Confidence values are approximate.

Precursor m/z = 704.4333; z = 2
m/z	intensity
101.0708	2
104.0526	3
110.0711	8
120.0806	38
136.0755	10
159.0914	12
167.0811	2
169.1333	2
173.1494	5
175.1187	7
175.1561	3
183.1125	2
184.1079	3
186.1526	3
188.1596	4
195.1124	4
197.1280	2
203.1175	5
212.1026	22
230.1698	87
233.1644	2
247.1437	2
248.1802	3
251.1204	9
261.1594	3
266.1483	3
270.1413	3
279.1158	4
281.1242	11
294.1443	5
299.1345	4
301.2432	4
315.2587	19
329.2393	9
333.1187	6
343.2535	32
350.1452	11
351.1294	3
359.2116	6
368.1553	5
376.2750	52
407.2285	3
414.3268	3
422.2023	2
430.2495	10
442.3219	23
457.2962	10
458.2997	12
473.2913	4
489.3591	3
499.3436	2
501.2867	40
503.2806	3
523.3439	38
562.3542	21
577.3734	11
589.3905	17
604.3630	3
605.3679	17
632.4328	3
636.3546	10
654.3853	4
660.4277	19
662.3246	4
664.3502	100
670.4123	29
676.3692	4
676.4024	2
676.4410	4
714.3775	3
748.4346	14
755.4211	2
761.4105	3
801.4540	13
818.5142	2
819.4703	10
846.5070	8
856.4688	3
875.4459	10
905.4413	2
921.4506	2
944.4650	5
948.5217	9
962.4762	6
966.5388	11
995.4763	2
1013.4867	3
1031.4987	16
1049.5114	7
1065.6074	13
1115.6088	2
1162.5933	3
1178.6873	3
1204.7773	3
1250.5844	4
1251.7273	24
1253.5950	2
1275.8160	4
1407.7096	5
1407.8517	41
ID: (tmt)-IVFAWWK(tmt) (prob. 0.99)
Elemental formula: C67[13C]8H108N12[15N]2O12
Theoretical neutral mass: 1406.8480 Da
Error: +2.9 ppm
Protein: RUS family member 1 (RUSF1, Q96GQ5)
Peaks accounted for: 120.0806: Imm-F; 159.0914: Imm-W; 230.1698: whole tag; 315.2587: a1; 343.2535: b1; 376.2750: y1; 414.3268: a2; 442.3219: b2; 562.3542: y2; 589.3905: b3; 632.4328: a4; 660.4277: b4; 748.4346: y3; 818.5142: a5; 819.4703: y4; 846.5070: b5; 966.5388: y5; 1065.6074: y6; 1407.8517: precursor

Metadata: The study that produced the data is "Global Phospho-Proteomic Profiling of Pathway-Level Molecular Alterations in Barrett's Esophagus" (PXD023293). The sample under study is from Homo sapiens. Digestion protease: trypsin. Which instrument? Q Exactive HF-X. These are deconvoluted peaks, so an ion of higher charge, the precursor included, can appear at its 1+ m/z.